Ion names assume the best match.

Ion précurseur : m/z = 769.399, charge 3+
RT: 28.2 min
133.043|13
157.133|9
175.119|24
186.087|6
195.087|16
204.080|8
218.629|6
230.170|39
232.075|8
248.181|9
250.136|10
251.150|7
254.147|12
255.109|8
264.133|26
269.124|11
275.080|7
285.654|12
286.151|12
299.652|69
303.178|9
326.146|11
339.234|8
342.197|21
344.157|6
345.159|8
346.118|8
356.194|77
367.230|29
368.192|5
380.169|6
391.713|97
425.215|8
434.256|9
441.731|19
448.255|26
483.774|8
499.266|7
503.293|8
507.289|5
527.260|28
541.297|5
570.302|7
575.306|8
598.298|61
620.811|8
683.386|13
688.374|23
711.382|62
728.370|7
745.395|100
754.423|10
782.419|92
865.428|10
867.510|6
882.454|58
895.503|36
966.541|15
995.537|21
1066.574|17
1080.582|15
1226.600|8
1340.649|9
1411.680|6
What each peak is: 175.119: y1 +R; 303.178: y2 +Q; 503.293: y4 +TV; 688.374: y6 +GQ; 745.395: y7 +G; 882.454: y8 +H; 441.731: y8++; 995.537: y9 +L; 1066.574: y10 +A; 1226.600: y11 +C(+57.02); 1340.649: y12 +N; 1411.680: y13 +A; 367.230: b1 +(+229.16)-H; 527.260: b2 +C(+57.02); 264.133: b2++; 598.298: b3 +A; 299.652: b3++; 711.382: b4 +L; 356.194: b4++; 782.419: b5 +A; 391.713: b5++; 895.503: b6 +L; 448.255: b6++; 966.541: b7 +A; 483.774: b7++; 1080.582: b8 +N; 620.811: b9++ +C(+57.02); 286.151: y2-NH3; 728.370: y7-NH3; 865.428: y8-NH3; 339.234: a1; 499.266: a2; 570.302: a3; 683.386: a4; 754.423: a5; 867.510: a6; 186.087: int AN; 195.087: int HG; 204.080: int C(+57.02)A-CO; 232.075: int C(+57.02)A; 251.150: int LH; 275.080: int NC(+57.02); 344.157: int GGQT; 345.159: int C(+57.02)AL; 346.118: int ANC(+57.02); 380.169: int HGGQ; 133.043: imm. C(cam); 230.170: tag ion
Potential peptides:
1) (+229.16)-HC(+57.02)ALALANC(+57.02)ALHGGQTVQR (confidence 99%)
PTMs: a TMT 6/10/11-plex tag on the N-terminus, carbamidomethylation on C2 and carbamidomethylation on C9
Elemental formula: C93[13C]4H161N32[15N]O28S2
Calculated monoisotopic mass: 2305.1735 Da
Explained intensity: 88%
Bond coverage: 16 of 18
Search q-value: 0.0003
Organism: Rattus norvegicus
Observed mass: 2305.175 Da

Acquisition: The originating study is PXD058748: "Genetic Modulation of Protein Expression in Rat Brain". Organism of origin: Rattus norvegicus. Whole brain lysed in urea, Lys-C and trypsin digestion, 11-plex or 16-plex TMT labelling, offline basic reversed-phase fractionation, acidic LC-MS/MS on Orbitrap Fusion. Recorded for this sample: material: whole brain. The digesting enzyme was trypsin. Precursors were fragmented using HCD; instrument: Orbitrap Fusion.